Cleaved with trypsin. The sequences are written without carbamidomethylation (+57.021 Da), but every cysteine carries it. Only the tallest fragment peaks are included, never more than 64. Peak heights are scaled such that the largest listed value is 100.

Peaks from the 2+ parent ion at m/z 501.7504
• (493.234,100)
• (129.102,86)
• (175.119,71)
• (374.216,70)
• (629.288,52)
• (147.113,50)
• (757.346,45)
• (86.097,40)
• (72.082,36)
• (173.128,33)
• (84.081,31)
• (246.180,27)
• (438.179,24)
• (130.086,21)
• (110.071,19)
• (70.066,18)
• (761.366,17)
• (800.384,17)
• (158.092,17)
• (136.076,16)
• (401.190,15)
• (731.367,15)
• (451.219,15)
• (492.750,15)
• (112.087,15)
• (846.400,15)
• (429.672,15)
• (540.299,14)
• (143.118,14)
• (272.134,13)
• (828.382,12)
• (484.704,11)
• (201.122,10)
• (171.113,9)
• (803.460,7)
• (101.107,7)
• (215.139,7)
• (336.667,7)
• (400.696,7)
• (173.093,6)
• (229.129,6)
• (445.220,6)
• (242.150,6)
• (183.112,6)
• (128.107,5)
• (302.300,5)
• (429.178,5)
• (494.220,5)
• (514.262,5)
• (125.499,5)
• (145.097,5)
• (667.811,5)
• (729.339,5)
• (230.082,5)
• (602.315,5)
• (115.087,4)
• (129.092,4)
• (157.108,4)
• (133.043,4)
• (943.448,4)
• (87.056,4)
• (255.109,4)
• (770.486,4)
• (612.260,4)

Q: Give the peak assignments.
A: 86.10 -> imm. L/I | 112.09 -> imm. R-NH3 | 157.11 -> y_1-H2O | 158.09 -> y_1-NH3 | 175.12 -> y_1 | 229.13 -> y_2-NH3 | 255.11 -> b_2-NH3 | 272.13 -> b_2 | 374.22 -> y_3 | 492.75 -> precursor-H2O++ | 493.23 -> precursor-NH3++ | 514.26 -> b_4 | 612.26 -> b_5-NH3 | 629.29 -> b_5 | 731.37 -> y_6 | 757.35 -> b_6 | 800.38 -> a_7 | 828.38 -> b_7 | 846.40 -> y_7

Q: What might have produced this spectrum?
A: RDEIDQAR, high

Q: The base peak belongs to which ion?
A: The ion precursor-NH3++ accounts for m/z 493.234: the whole peptide after loss of ammonia.

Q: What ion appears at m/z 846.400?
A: Peak m/z 846.400 -> y_7: the last 7 residues (DEIDQAR), charge 1+.